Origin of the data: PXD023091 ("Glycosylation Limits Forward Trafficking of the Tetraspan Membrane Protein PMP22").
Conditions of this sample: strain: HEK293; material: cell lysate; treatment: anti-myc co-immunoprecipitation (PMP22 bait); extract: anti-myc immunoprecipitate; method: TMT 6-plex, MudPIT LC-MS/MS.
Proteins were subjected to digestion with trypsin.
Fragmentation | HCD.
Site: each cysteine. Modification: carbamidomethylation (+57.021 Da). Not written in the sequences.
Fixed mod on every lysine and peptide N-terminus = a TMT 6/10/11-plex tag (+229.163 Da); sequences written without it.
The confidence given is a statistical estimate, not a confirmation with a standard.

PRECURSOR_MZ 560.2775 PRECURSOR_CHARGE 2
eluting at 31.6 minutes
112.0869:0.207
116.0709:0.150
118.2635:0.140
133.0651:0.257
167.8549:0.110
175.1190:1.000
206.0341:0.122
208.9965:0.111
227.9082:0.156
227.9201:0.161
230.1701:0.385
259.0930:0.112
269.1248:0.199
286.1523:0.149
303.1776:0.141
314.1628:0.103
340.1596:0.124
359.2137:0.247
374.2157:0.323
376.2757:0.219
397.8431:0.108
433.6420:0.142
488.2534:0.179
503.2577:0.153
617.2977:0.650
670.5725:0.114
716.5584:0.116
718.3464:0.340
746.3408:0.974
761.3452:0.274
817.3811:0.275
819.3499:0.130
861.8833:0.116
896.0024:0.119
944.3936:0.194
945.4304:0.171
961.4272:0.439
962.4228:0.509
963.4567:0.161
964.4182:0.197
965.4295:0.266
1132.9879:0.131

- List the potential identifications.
  EEEEAQR
Assignment confidence: confident, 99%
Other contenders: none in contention

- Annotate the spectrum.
  175.12 [y1]; 303.18 [y2]; 374.22 [y3]; 503.26 [y4]; 761.35 [y6]; 359.21 [b1]; 488.25 [b2]; 617.30 [b3]; 746.34 [b4]; 817.38 [b5]; 945.43 [b6]; 286.15 [y2-NH3]; 718.35 [a4]; 259.09 [int. EE]; 112.09 [immonium R-NH3]; 230.17 [cleaved tag]

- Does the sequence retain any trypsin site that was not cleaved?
  No, none.

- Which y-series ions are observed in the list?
  y1, y2, y3, y4 and y6.